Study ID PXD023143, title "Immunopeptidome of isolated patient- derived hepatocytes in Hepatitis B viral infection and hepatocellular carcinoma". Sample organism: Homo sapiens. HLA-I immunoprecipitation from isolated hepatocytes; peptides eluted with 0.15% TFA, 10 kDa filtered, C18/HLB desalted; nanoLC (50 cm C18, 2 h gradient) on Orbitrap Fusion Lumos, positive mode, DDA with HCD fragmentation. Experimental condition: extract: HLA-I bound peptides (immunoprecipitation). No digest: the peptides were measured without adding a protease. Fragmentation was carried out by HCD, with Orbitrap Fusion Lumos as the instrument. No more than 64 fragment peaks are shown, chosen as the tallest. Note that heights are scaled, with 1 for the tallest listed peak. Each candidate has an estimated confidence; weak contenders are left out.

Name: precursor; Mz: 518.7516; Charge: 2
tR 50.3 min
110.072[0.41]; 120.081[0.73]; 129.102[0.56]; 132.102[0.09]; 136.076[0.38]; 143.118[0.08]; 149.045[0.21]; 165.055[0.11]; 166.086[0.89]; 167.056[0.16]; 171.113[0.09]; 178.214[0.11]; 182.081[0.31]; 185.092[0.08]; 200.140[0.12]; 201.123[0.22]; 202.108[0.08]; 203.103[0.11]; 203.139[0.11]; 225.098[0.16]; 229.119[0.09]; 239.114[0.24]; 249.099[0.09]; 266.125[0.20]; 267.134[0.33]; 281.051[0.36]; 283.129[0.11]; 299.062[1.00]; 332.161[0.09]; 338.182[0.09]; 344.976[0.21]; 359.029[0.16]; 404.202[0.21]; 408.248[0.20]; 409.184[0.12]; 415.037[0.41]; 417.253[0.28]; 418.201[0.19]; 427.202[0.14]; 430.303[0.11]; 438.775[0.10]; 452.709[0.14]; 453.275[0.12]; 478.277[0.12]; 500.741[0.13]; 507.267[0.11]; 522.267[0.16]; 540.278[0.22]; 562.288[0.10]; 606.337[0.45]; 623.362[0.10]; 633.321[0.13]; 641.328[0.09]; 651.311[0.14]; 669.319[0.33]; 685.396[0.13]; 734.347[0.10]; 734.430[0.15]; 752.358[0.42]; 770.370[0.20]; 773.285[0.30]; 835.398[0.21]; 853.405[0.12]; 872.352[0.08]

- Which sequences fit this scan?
  THSTLETTF (99%)

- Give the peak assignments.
  y1 166.09
y2 267.13
b2 239.11
b5 540.28
b6 669.32
b7 770.37
b4-H2O 409.18
b5-H2O 522.27
b6-H2O 651.31
b7-H2O 752.36
b8-H2O 853.41
b8-H2O^2+ 427.20
a6 641.33
immonium H 110.07
immonium F 120.08

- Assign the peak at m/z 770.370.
  That's b7 at m/z 770.370, in other words the first 7 residues (THSTLET), charge 1+.

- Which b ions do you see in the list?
  b2, b5, b6 and b7.